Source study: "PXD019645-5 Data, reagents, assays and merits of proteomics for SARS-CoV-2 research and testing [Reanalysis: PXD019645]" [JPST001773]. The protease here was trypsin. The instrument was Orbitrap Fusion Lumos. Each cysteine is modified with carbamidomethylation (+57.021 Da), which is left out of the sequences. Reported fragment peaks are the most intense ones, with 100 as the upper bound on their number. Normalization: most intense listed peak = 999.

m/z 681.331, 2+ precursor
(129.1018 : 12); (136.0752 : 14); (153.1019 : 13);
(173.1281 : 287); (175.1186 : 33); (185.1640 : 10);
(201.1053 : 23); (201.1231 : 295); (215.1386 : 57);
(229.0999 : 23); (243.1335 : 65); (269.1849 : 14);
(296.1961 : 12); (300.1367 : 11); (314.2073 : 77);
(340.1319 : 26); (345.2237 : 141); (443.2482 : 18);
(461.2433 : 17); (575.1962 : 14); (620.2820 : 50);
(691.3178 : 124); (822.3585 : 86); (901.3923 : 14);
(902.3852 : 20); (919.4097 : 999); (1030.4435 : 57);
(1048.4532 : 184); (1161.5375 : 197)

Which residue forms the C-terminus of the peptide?
The residue is arginine (R).

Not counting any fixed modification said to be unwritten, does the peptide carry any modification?
No modifications to list.

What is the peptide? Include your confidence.
TVIEPMACDGLR
Certainty: 99%
Runners-up: nothing close

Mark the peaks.
y1 +R = 175.1186; y3 +GL = 345.2237; y5 +CD = 620.2820; y6 +A = 691.3178; y7 +M = 822.3585; y8 +P = 919.4097; y9 +E = 1048.4532; y10 +I = 1161.5375; b2 +TV = 201.1231; b3 +I = 314.2073; b4 +E = 443.2482; y8-H2O = 901.3923; y8-NH3 = 902.3852; y9-H2O = 1030.4435; b3-H2O = 296.1961; a2 = 173.1281; int. PM-CO = 201.1053; int. IE-CO = 215.1386; int. PM = 229.0999; int. IE = 243.1335; int. PMA = 300.1367; int. PMACD = 575.1962

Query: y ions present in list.
y1, y3, y5, y6, y7, y8, y9 and y10.

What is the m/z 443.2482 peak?
Peak m/z 443.2482 -> b4: the first 4 residues (TVIE), charge 1+.

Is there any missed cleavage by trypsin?
Missed sites: 0.

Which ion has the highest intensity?
The peak at m/z 919.4097 comes from y8, that is, the last 8 residues (PMACDGLR), charge 1+.